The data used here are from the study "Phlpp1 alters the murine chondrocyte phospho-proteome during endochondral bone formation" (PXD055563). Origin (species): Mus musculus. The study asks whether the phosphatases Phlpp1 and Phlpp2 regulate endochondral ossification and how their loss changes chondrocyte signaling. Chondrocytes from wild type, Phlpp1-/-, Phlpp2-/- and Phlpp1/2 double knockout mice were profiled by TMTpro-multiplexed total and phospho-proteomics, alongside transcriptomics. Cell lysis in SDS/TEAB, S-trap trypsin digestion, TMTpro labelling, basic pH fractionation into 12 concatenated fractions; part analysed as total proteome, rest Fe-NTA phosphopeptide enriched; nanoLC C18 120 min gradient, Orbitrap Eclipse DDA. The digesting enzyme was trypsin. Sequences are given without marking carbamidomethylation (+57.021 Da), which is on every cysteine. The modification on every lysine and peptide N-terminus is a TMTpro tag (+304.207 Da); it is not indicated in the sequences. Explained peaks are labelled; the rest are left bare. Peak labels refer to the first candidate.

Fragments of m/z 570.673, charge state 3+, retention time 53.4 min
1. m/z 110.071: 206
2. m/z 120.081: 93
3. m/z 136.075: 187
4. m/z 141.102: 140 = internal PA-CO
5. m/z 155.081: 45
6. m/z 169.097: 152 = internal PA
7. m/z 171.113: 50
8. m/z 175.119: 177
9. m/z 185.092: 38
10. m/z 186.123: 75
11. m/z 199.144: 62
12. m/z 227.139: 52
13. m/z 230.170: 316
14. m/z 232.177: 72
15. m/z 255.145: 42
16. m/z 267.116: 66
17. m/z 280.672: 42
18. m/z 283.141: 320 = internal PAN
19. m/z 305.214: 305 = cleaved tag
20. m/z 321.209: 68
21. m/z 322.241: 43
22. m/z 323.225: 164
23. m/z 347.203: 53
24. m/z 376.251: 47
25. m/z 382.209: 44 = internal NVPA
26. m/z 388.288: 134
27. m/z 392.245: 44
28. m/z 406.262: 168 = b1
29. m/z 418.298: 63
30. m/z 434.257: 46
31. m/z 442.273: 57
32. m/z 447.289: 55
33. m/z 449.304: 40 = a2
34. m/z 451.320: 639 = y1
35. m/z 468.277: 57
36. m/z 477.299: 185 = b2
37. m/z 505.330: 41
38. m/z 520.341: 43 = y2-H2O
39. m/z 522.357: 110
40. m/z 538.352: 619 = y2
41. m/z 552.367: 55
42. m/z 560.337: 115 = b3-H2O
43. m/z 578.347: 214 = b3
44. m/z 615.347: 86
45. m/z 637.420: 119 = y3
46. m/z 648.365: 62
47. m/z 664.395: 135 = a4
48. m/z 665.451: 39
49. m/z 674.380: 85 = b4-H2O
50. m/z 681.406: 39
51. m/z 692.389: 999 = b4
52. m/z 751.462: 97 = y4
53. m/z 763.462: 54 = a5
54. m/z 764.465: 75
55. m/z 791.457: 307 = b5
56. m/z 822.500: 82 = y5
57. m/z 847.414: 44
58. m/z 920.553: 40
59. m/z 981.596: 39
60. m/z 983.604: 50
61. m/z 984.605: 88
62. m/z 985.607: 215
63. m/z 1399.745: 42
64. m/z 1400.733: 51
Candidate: TATNVPANVSK (prob. 99%)
PTMs: only the fixed ones; Intensity explained: 59%; Cleavages seen: 10 of 10; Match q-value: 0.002; Source protein: RalBP1-associated Eps domain-containing protein 1 (Reps1, O54916); Residues: 680-690; Species: Mus musculus